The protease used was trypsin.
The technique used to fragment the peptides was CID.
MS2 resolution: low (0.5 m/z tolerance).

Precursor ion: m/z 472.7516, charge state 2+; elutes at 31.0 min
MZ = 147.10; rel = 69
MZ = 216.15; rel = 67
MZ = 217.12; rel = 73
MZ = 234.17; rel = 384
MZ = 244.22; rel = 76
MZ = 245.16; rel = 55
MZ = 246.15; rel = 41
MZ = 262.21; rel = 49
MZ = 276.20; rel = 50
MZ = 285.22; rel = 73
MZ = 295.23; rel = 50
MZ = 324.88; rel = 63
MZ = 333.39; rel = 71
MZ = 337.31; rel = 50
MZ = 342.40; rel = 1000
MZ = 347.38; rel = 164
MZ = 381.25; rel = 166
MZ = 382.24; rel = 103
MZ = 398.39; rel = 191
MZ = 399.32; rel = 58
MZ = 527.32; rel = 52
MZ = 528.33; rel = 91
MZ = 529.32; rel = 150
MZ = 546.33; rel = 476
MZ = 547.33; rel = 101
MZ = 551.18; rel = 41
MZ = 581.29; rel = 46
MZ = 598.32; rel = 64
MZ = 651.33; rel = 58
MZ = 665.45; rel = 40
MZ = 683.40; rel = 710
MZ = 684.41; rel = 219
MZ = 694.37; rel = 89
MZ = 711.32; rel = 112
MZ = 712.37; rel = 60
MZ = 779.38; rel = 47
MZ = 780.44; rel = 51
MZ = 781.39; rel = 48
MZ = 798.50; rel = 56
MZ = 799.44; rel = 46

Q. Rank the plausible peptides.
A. NFHQALSK [99%]

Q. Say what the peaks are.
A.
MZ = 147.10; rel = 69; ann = y1
MZ = 216.15; rel = 67; ann = y2-18
MZ = 217.12; rel = 73; ann = y2-17
MZ = 234.17; rel = 384; ann = y2 or a2
MZ = 244.22; rel = 76; ann = b2-18
MZ = 245.16; rel = 55; ann = ?
MZ = 246.15; rel = 41; ann = ?
MZ = 262.21; rel = 49; ann = b2
MZ = 276.20; rel = 50; ann = ?
MZ = 285.22; rel = 73; ann = ?
MZ = 295.23; rel = 50; ann = ?
MZ = 324.88; rel = 63; ann = ?
MZ = 333.39; rel = 71; ann = ?
MZ = 337.31; rel = 50; ann = ?
MZ = 342.40; rel = 1000; ann = y6^2
MZ = 347.38; rel = 164; ann = y3
MZ = 381.25; rel = 166; ann = b3-18
MZ = 382.24; rel = 103; ann = ?
MZ = 398.39; rel = 191; ann = ?
MZ = 399.32; rel = 58; ann = ?
MZ = 527.32; rel = 52; ann = b4
MZ = 528.33; rel = 91; ann = y5-18
MZ = 529.32; rel = 150; ann = y5-17
MZ = 546.33; rel = 476; ann = y5
MZ = 547.33; rel = 101; ann = y5+i
MZ = 551.18; rel = 41; ann = ?
MZ = 581.29; rel = 46; ann = b5-17
MZ = 598.32; rel = 64; ann = b5
MZ = 651.33; rel = 58; ann = ?
MZ = 665.45; rel = 40; ann = y6-18
MZ = 683.40; rel = 710; ann = y6
MZ = 684.41; rel = 219; ann = y6+i
MZ = 694.37; rel = 89; ann = b6-17
MZ = 711.32; rel = 112; ann = b6
MZ = 712.37; rel = 60; ann = b6+i
MZ = 779.38; rel = 47; ann = ?
MZ = 780.44; rel = 51; ann = b7-18
MZ = 781.39; rel = 48; ann = ?
MZ = 798.50; rel = 56; ann = b7
MZ = 799.44; rel = 46; ann = ?